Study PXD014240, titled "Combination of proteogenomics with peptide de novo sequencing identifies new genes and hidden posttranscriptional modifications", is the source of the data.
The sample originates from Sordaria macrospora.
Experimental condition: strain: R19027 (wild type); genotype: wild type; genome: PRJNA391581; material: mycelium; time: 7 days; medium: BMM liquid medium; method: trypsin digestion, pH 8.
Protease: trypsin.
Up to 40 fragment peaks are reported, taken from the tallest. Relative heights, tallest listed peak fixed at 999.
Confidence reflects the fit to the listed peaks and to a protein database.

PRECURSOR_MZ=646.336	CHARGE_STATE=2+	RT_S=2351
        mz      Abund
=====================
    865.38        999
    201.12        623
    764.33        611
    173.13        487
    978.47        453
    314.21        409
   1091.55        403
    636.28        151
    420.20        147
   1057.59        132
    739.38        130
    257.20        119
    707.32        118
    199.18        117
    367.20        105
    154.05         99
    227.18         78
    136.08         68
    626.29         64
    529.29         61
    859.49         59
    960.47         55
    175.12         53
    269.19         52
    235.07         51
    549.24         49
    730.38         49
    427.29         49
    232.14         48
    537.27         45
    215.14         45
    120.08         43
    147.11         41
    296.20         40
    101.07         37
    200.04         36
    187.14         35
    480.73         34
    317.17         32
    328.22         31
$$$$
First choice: TVLLTGASEGMGR (confidence 99%)
Modifications: none
Elemental formula: C53H94N16O19S
Monoisotopic mass: 1290.6602 Da
Share of listed intensity explained: 80%
Bonds covered: 10 of 12
Protein match: 3-dehydrosphinganine reductase (SMACR_06713, A0A8S8ZV99)
Position in protein: 53-65
Species: Sordaria macrospora
Measured neutral mass: 1290.657 Da
Fragment ions: 175.12 (y1), 232.14 (y2), 420.20 (y4), 549.24 (y5), 636.28 (y6), 707.32 (y7), 764.33 (y8), 865.38 (y9), 978.47 (y10), 1091.55 (y11), 201.12 (b2), 314.21 (b3), 427.29 (b4), 480.73 (y10-H2O++), 537.27 (y11-H2O++), 296.20 (b3-H2O), 173.13 (a2), 187.14 (internal-LT-CO), 199.18 (internal-LL-CO), 215.14 (internal-LT), 227.18 (internal-LL), 328.22 (internal-LLT)